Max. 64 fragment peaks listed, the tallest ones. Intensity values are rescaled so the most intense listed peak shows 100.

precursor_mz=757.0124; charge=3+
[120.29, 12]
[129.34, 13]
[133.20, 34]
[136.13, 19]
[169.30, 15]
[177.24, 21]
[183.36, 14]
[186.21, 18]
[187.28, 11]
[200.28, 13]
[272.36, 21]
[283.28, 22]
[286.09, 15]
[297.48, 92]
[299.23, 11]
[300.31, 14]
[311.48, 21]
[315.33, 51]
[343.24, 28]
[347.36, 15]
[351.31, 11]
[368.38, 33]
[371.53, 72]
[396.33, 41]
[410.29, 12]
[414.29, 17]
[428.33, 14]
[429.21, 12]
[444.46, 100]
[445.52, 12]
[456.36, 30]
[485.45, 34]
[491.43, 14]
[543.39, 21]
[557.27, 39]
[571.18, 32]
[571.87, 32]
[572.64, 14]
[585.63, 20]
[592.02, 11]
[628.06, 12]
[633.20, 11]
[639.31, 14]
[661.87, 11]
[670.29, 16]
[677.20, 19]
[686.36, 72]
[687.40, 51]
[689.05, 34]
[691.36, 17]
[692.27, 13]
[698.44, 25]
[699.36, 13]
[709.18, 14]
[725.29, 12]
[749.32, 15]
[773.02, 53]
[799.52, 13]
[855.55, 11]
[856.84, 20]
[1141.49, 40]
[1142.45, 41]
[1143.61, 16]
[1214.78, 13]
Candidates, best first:
  EGQVFYYAEDYHQQYLSK as its M+1 isotope: 65%
  EGQVFYYAEDYHQQ(deam)YLSK: 5%
Deamidation and a 13C precursor both add about 1 Da.
Peaks accounted for, taking the likeliest candidate: immonium F at 120.29, immonium Y at 136.13, b3 at 315.33, y3 at 347.36, b4 at 414.29, y11²⁺ at 691.36, y6-NH3 at 749.32, y12²⁺ at 773.02

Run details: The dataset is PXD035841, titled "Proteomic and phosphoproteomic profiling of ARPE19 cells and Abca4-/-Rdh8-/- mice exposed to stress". The study covers Homo sapiens and Mus musculus. Conditions of this sample: genotype: Abca4-/-Rdh8-/- double knockout; material: retina. Proteins were proteolysed with trypsin. The fragmentation method was HCD, and the measurements were made on Orbitrap Fusion Lumos. Fragments were measured at unit resolution, so match them within 0.5 m/z.